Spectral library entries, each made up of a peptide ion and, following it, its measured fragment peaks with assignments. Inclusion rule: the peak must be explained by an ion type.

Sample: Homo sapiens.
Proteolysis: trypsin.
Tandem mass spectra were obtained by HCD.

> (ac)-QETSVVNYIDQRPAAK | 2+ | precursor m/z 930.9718
[670.397,100] y6
[1274.688,84] y11
[470.187,81] b4-H2O
[569.257,78] b5-H2O
[1175.610,67] y10
[300.118,47] b2
[785.427,44] y7
[171.076,44] b1
[898.517,39] y8
[401.170,27] b3
[781.422,26] y14 2+
[1061.571,25] y9
[730.903,14] y13 2+
[383.157,14] b3-H2O
[129.103,13] y1-H2O
[921.979,13] prec-H2O 2+
[386.242,12] y4
[1373.772,12] y12
[922.469,11] prec-NH3 2+
[1460.782,11] y13
[1475.723,10] b12
[963.451,10] b8
[1158.593,9] y10-NH3
[147.113,9] y1
[488.205,9] b4
[587.272,8] b5
[169.098,7] int(PA)
[136.076,5] Y immonium
Reliability: 99%

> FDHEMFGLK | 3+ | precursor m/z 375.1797
[120.081,100] F immonium
[147.113,20] y1
[130.086,17] y1-NH3
[129.102,16] y1-H2O
[225.098,11] int(DH-CO)
[724.369,9] y6
[479.726,8] y8-H2O 2+
[431.218,7] y7 2+
[110.072,7] H immonium
[317.219,7] y3
[464.287,5] y4
[382.136,5] int(DHE)
[364.125,4] int(DHE-H2O)
[260.197,4] y2
[253.093,4] int(DH)
[595.327,4] y5
[488.732,4] y8 2+
[336.135,2] int(MFG)
[513.175,2] int(DHEM)
[102.055,2] E immonium
[267.108,2] int(HE)
[400.161,1] b3
[104.052,1] M immonium
[706.362,1] y6-H2O
[642.234,1] b5-H2O
[529.206,1] b4
[660.245,1] b5
Reliability: 99%

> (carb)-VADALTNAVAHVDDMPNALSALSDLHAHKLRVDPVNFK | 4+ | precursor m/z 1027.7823
[604.345,100] y5
[400.182,55] b4
[329.145,54] b3
[143.081,40] b1
[1074.087,32] y19 2+
[283.140,29] int(PNA)
[212.103,22] int(PN)
[1271.709,20] y23 2+
[1566.721,19] b15
[1031.075,19] y18 2+ iso1
[837.983,18] y14 2+ iso1
[214.119,17] b2
[939.014,17] y16 2+ iso1
[408.224,16] y3
[1130.634,15] y20 2+
[995.059,14] y17 2+
[513.266,14] b5
[1337.225,13] y24 2+
[1030.581,13] y18 2+
[258.108,13] int(ADA)
[1215.723,12] y10
[781.444,12] y13 2+ iso1
[1322.687,12] y37 3+
[938.513,12] y16 2+
[1543.848,12] y13-NH3
[1436.691,12] b14 iso1
[1605.839,11] y29 2+
[1560.882,11] y13
[1435.696,11] b14
[129.102,10] y1-H2O
[1352.786,10] y11
[837.483,10] y14 2+
[1223.168,9] y22 2+
[1443.749,9] y26-NH3 2+
[780.943,9] y13 2+
[1166.155,9] y21 2+
[687.384,9] y18 3+
[1549.712,9] b15-NH3
[716.397,9] y19 3+
[799.389,8] b8
[287.134,8] int(TNA)
[1493.286,8] y27-NH3 2+
[1087.631,8] y9
[294.181,8] y2
Reliability: 99%

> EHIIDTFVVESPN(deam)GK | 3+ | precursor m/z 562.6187
[129.102,100] y1-H2O
[120.081,82] F immonium
[110.071,26] H immonium
[416.212,24] y4
[147.112,20] y1
[380.191,18] b3
[267.108,17] b2
[204.134,16] y2
[130.086,14] y1-NH3
[319.161,12] y3
[249.098,10] b2-H2O
[398.203,8] y4-H2O
[503.244,8] y5
[691.339,8] b6-H2O
[362.181,7] b3-H2O
[709.349,7] b6
[102.055,6] a1
[731.350,6] y7
[632.286,6] y6
[838.401,5] b7-H2O
[856.415,5] b7
[186.123,4] y2-H2O
Reliability: 99%